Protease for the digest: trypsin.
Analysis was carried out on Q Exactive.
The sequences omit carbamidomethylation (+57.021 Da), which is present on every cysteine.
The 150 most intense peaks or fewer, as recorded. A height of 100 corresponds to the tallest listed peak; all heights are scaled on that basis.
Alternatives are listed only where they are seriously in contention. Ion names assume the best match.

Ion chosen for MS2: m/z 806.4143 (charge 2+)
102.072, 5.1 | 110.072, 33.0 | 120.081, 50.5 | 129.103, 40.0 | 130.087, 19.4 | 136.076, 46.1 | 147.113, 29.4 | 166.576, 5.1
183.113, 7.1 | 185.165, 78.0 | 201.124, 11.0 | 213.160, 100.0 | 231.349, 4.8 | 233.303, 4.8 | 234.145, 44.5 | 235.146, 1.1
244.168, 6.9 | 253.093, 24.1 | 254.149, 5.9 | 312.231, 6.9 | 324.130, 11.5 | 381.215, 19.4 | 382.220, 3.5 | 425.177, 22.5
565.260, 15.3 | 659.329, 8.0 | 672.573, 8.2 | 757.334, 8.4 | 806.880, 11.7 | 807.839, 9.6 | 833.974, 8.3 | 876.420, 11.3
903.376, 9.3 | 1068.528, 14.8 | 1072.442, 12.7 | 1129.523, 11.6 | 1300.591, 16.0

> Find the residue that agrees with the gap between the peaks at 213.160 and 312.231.
The gap comes to 99.071. The residue that fits is valine (V), residue mass 99.068.

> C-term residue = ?
Lysine, symbol K.

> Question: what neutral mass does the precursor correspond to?
Computed: 1610.814 Da. Method: (m/z − 1.00728) × 2.

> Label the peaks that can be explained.
110.072 = imm(H), 120.081 = imm(F), 129.103 = y1-H2O, 130.087 = y1-NH3, 136.076 = imm(Y), 147.113 = y1, 183.113 = int. VT-H2O, 185.165 = a2, 201.124 = int. VT, 213.160 = b2, 234.145 = y2, 253.093 = int. HD, 312.231 = b3, 324.130 = int. AHD, 381.215 = y3, 382.220 = y3 M+1, 425.177 = int. TAHD, 876.420 = y7, 1068.528 = b10, 1300.591 = y11

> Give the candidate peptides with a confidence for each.
VLVTAHDAFNYFSK
P(correct): 0.99

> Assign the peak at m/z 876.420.
You are looking at y7 at m/z 876.420, which corresponds to the last 7 residues (AFNYFSK), charge 1+.

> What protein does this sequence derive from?
Zinc ABC transporter periplasmic zinc-binding protein (troA, S6A9A4, Treponema pedis), residues 199 to 212.

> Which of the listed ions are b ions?
b2, b3 and b10.